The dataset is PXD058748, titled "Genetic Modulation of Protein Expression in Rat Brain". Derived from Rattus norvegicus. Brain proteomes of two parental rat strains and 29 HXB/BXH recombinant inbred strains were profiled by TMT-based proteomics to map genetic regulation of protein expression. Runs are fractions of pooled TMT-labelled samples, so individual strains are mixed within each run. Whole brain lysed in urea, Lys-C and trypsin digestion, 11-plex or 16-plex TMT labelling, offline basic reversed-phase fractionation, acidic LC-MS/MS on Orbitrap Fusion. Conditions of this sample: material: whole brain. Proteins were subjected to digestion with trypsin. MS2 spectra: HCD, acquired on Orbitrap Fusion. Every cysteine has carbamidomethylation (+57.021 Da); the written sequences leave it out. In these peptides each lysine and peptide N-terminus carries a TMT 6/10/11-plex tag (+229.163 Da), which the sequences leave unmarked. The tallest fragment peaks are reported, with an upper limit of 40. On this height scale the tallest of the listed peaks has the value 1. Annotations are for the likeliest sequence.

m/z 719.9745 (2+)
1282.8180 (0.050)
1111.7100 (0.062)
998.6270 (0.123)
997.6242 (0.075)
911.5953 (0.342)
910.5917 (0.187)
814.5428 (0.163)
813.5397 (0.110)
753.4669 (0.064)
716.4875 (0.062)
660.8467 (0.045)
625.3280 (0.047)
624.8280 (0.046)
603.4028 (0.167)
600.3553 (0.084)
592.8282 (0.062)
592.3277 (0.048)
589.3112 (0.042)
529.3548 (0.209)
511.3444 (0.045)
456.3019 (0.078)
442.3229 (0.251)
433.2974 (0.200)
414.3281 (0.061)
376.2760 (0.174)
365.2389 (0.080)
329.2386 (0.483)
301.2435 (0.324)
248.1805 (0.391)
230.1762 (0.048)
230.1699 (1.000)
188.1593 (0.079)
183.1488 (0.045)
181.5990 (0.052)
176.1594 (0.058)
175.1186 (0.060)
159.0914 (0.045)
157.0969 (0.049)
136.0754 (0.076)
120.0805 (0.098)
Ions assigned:
376.2760,y1 +K
433.2974,y2 +G
603.4028,y4 +GL
716.4875,y5 +L
813.5397,y6 +P
910.5917,y7 +P
997.6242,y8 +S
329.2386,b1 +V
442.3229,b2 +I
529.3548,b3 +S
511.3444,b3-18
301.2435,a1
414.3281,a2
230.1699,tag ion
Putative peptide: VISPPLGLGK
Confidence: 0.99
Modifications: only the fixed ones
Formula: C62[13C]8H121N13[15N]2O16
Monoisotopic mass: 1437.9325 Da
Explained intensity: 59%
Cleavages seen: 8 of 9
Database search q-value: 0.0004
Protein: Voltage-dependent P/Q-type calcium channel subunit alpha-1A (Cacna1a, P54282)
Position in protein: 1809-1818
Species: Rattus norvegicus